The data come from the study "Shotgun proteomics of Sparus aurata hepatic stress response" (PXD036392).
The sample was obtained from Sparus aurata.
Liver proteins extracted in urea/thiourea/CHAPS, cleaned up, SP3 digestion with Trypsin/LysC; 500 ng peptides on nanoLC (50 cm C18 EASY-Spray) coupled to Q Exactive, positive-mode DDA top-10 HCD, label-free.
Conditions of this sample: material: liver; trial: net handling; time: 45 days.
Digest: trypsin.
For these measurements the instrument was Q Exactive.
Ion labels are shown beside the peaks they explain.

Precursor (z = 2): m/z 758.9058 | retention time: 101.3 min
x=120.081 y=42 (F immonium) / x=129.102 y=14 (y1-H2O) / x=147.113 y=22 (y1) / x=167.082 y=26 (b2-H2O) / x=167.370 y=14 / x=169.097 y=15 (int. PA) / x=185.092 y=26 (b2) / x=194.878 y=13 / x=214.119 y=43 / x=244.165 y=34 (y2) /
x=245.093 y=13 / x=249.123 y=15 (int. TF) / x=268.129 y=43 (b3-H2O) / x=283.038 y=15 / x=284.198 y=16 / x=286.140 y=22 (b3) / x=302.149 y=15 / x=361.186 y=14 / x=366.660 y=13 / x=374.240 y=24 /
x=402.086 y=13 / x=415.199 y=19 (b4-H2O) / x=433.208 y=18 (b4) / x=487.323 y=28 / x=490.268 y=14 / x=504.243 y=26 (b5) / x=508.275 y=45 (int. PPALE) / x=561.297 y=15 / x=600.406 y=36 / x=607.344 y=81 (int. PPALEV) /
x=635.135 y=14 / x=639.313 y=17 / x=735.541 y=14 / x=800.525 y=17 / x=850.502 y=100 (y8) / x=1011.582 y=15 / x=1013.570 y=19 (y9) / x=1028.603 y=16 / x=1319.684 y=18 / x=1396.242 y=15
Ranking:
1) PSTFAYPPALEVPK [0.99]
Mods: none
Monoisotopic mass: 1515.7973 Da
Mass error: -0.2 ppm
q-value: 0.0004
Protein: 26S proteasome non-ATPase regulatory subunit 1 (PSMD1, A0A671Z475)
Protein positions: 809-822